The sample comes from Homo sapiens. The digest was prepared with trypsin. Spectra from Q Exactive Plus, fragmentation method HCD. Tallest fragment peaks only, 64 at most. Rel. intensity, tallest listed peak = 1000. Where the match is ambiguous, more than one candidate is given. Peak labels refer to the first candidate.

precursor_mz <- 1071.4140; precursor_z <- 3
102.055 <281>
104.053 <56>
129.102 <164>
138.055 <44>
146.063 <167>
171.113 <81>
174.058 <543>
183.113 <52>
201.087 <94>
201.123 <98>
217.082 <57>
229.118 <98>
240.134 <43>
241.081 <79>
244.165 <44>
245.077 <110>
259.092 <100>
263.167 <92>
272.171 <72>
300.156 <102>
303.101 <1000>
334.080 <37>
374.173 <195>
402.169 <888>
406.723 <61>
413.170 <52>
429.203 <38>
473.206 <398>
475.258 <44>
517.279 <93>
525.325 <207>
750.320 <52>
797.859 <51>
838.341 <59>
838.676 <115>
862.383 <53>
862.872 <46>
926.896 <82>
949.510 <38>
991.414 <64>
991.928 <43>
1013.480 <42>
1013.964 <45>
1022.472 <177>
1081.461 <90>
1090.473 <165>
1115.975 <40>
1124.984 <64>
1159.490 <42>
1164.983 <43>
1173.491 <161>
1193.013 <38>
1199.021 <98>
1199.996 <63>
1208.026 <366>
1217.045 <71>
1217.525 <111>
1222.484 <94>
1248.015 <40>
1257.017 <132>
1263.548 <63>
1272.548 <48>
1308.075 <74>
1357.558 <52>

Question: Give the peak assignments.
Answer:
mz,ion
102.055,imm(E)
104.053,imm(M)
146.063,a1
171.113,internal VA
174.058,b1
201.087,internal AE
201.123,internal EV-28
229.118,internal EV
241.081,internal EE-18
259.092,internal EE
263.167,y4^2+
272.171,y2
300.156,internal EVA
303.101,b2
374.173,a3
402.169,b3
406.723,y7^2+
473.206,b4
475.258,y8^2+
525.325,y4
797.859,y13^2+
862.383,y14^2+
926.896,y15^2+
991.414,y16^2+
1081.461,y18-18^2+
1090.473,y18^2+
1124.984,y19-98^2+
1257.017,y21-98^2+

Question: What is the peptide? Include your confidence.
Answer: (ac)-MEVAEPS(ph)S(ph)PTEEEEEEEEHSAEPRPR, probability 95%

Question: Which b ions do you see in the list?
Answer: b1, b2, b3 and b4.

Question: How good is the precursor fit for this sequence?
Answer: We calculate m/z 1071.4144, so the error is -0.4 ppm.

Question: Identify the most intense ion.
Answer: m/z: 303.101 | Ion: b2 | Description: the first 2 residues (ME), charge 1+

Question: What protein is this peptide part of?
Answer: BRISC and BRCA1-A complex member 1 (BABAM1, Q9NWV8), residues 1 to 26.